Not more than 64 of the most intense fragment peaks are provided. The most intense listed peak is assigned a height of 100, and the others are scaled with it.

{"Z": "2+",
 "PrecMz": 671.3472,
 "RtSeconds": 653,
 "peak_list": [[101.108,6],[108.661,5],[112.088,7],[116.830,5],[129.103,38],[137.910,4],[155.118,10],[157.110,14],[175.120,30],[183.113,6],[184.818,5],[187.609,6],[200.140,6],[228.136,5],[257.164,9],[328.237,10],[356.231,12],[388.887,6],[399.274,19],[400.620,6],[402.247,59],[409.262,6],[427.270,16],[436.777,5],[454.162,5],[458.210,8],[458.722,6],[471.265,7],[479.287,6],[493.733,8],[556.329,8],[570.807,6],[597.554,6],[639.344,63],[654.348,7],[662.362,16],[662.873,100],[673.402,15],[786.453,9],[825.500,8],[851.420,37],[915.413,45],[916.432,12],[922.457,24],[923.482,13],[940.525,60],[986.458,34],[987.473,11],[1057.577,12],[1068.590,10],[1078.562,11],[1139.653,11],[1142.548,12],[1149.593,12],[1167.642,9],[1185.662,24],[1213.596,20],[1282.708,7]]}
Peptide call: KAGVAPEMM[Oxidation]VHR
Estimated confidence: 55%
Close rivals: KAGVAPEM[Oxidation]MVHR [45%]
Identified fragments under the best match:
101.108 → a(1)
112.088 → R-NH3 immonium
157.110 → y(1)-H2O
175.120 → y(1)
183.113 → b(2)-NH3
200.140 → b(2)
228.136 → int. AGV
257.164 → b(3)
328.237 → a(4)
356.231 → b(4)
399.274 → a(5)
409.262 → b(5)-H2O
427.270 → b(5)
458.210 → y(7)^2
493.733 → y(8)^2
639.344 → precursor-CH4SO^2
851.420 → y(7)-CH4SO
915.413 → y(7)
922.457 → y(8)-CH4SO
986.458 → y(8)
1142.548 → y(10)
1149.593 → y(11)-CH4SO
1213.596 → y(11)
Likely interfering peptide: RKAAEVVADQVR (2+, m/z 671.39): y(3) 402.247, y(7) 786.453, b(8) 825.500, b(9) 940.525, b(10) 1068.590, y(11) 1185.662

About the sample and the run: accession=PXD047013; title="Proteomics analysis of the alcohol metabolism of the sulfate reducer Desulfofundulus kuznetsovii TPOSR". organism=Desulfofundulus sp. TPOSR. Sample conditions: strain: TPOSR (DSM 110707); genome: GCF_011393055.1; material: cells; treatment: lactate (20 mM) as electron donor; time: mid-exponential phase. Peptides were generated by digestion with trypsin. Acquired on Orbitrap Exploris 480 with HCD.